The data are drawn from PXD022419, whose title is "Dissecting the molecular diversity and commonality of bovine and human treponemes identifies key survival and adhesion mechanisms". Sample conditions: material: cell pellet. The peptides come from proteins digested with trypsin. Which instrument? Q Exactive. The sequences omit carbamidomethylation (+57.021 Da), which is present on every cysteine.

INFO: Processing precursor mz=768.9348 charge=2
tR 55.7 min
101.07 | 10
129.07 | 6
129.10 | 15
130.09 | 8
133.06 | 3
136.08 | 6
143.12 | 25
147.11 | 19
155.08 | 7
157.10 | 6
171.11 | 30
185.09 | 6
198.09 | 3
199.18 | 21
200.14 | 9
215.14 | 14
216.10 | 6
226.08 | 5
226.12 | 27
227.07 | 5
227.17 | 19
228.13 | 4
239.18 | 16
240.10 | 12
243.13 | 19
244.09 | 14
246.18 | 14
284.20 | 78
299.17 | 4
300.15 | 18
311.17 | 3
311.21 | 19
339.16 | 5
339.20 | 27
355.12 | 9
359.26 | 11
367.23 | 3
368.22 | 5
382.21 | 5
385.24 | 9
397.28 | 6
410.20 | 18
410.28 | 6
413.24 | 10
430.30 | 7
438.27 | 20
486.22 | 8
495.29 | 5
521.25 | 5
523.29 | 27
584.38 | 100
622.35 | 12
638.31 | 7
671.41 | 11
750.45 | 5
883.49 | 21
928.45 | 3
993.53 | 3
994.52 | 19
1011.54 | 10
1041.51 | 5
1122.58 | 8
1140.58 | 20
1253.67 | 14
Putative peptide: GLILEQDPSPGAIVK (0.99)
Modifications: none
Molecular formula: C69H117N17O22
Error: -0.6 ppm
Share of listed intensity explained: 78%
Cleavages seen: 11 of 14
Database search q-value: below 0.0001
Order taken from the database: G1-L2, D7-P8, P10-G11
Explained peaks: 101.07 Q immonium, 129.07 int GA, 129.10 y(1)-H2O, 130.09 y(1)-NH3, 143.12 a(2), 147.11 y(1), 155.08 int PG, 157.10 int PS-CO, 171.11 b(2), 185.09 int PS, 199.18 int LI-CO, 215.14 int LE-CO, 216.10 int QD-CO, 226.12 int PGA, 227.17 int LI, 243.13 int LE, 244.09 int QD, 246.18 y(2), 284.20 b(3), 339.16 int PSPG, 339.20 int PGAI, 359.26 y(3), 397.28 b(4), 410.20 int PSPGA, 430.30 y(4), 438.27 int PGAIV, 486.22 int LEQD, 523.29 int PSPGAI, 584.38 y(6), 671.41 y(7), 750.45 y(8)-H2O, 883.49 y(9), 993.53 y(10)-H2O, 994.52 y(10)-NH3, 1011.54 y(10), 1122.58 y(11)-H2O, 1140.58 y(11), 1253.67 y(12)